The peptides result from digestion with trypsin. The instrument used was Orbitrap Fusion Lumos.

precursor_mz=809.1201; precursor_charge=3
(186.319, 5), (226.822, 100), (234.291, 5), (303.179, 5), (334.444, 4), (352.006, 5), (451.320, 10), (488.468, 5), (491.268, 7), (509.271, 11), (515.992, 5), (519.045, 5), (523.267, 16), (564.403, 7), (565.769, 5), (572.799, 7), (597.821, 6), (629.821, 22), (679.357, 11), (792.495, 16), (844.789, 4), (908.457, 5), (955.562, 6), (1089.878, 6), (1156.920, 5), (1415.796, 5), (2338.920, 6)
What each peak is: 451.320 y_1, 523.267 b_6 2+, 564.403 y_2, 572.799 b_7 2+, 629.821 b_8 2+, 679.357 b_9 2+, 792.495 y_4, 908.457 b_5, 955.562 y_5
Best candidate: [+304.2071]-DVLM[+15.9949]EHVNVLYPMLK[+304.2071] - high
Mods: a TMTpro tag on the N-terminus, oxidation on M4 and a TMTpro tag on K15
Monoisotopic mass: 2424.3406 Da
Mass error: -0.9 ppm
Explained intensity: 34%
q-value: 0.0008
Neutral mass: 2424.338 Da
Order not fixed by the main ion series: D1-E5, P12-M13